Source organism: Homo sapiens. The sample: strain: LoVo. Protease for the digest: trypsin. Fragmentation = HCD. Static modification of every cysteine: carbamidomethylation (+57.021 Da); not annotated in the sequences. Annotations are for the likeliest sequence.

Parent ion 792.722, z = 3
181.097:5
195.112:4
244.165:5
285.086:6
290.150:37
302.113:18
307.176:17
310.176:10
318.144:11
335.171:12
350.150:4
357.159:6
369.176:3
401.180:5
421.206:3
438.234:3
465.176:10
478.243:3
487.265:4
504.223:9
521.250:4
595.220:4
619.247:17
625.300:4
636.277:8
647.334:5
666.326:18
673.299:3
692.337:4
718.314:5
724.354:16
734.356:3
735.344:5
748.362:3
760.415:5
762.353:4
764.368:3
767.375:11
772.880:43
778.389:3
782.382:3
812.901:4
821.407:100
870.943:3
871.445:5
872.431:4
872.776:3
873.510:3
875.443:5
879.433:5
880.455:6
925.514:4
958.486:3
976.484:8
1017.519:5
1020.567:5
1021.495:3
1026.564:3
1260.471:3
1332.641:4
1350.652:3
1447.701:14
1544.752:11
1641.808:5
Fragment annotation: internal-PP (195.11), internal-WD (302.11), a2 (307.18), y2 (310.18), b2-NH3 (318.14), b2 (335.17), internal-YW (350.15), internal-PMQ (357.16), internal-WDV (401.18), y3-NH3 (421.21), y3 (438.23), internal-YWD (465.18), b3-NH3 (504.22), b3 (521.25), b4-NH3 (619.25), internal-PPPGFE (625.30), b4 (636.28), y5 (666.33), b5-NH3 (718.31), y12++ (724.35), b5 (735.34), y13-NH3++ (764.37), y6 (767.38), y13++ (772.88), y14-NH3++ (812.90), y14++ (821.41), y15++ (870.94), y15++ M+1 (871.45), y7 (880.46), y8 (1017.52), y17++ (1021.50), y11-H2O (1332.64), y11 (1350.65), y12 (1447.70), y13 (1544.75), y14 (1641.81)
Best match: [+43.0058]-KYWDVPPPGFEHITPMQYK (almost certain, 99%)
Modifications: carbamylation on the N-terminus
Molecular formula: C113H158N26O29S
Calculated mass: 2375.1409 Da
Cleavages seen: 13 of 18
From protein: Splicing factor U2AF 65 kDa subunit (U2AF2, P26368)
Protein positions: 90-108
Precursor neutral mass: 2375.144 Da